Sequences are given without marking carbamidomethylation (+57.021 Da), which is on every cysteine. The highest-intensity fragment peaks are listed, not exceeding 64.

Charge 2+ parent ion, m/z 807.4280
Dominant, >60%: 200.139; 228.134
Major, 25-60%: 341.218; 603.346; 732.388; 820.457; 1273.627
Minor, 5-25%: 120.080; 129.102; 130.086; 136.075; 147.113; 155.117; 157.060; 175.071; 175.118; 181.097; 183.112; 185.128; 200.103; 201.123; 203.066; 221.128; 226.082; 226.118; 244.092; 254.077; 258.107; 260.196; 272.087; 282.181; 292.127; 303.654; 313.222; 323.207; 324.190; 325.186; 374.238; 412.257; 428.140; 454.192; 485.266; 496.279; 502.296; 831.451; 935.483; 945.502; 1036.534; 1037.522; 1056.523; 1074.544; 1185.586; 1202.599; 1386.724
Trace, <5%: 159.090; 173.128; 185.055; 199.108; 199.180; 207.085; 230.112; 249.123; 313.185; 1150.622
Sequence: NLLAQENVETQNLK (confidence 0.99)
Elemental formula: C68H116N20O25 | Backbone bonds with an ion: 12 of 13 | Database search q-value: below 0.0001 | Protein's organism: Homo sapiens | Neutral mass: 1612.841 Da | Residues the ladder does not order: N1-L2
Annotated peaks: a2 = 200.139 | b2 = 228.134 | b3 = 341.218 | y11 = 1273.627 | y6 = 732.388 | y5 = 603.346 | y10 = 1202.599 | y9 = 1074.544 | y1 = 147.113 | y8 = 945.502 | y3 = 374.238 | y1-H2O = 129.102 | b3-H2O = 323.207 | b3-NH3 = 324.190 | y1-NH3 = 130.086 | y7 = 831.451 | y10-NH3 = 1185.586 | y12 = 1386.724 | y9-H2O = 1056.523 | int. LA = 185.128 | y4 = 502.296 | y4-NH3 = 485.266 | int. AQ = 200.103 | y2 = 260.196 | b4 = 412.257 | a3 = 313.222 | int. QE = 258.107 | int. EN-H2O = 226.082 | int. EN = 244.092 | int. LAQ = 313.185 | int. TQ = 230.112

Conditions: The study's record names Caenorhabditis elegans and Homo sapiens. Proteolytic enzyme: trypsin. Spectra from Q Exactive HF, fragmentation method HCD.